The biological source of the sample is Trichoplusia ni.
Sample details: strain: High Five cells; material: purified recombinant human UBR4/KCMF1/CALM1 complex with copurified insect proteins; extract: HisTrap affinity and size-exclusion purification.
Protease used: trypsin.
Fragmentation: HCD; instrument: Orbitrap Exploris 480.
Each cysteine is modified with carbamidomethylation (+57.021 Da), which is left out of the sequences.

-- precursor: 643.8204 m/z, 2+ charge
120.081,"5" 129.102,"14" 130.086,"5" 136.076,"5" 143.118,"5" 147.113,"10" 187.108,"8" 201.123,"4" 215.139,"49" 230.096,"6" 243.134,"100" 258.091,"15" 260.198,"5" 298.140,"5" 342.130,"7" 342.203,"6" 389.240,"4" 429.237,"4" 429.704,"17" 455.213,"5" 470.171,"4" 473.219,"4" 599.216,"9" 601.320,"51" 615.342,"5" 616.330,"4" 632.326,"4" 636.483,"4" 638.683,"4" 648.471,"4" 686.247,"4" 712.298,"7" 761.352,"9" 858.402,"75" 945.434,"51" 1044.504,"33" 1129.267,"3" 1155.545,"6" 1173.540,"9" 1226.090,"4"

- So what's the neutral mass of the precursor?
  The m/z less the proton mass (1.00728), all multiplied by 2, is 1285.626 Da.

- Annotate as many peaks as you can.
  147.113 y1, 260.198 y2, 389.240 y3, 601.320 y5, 761.352 y6, 858.402 y7, 429.704 y7++, 945.434 y8, 473.219 y8++, 1044.504 y9, 1173.540 y10, 243.134 b2, 342.203 b3, 429.237 b4, 129.102 y1-H2O, 130.086 y1-NH3, 1155.545 y10-H2O, 215.139 a2, 187.108 int. VS, 230.096 int. PC-CO, 258.091 int. PC, 342.130 int. PDE, 455.213 int. PDEI, 470.171 int. PCPD, 599.216 int. PCPDE, 712.298 int. PCPDEI

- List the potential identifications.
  {"IEVSPCPDEIK": 0.99}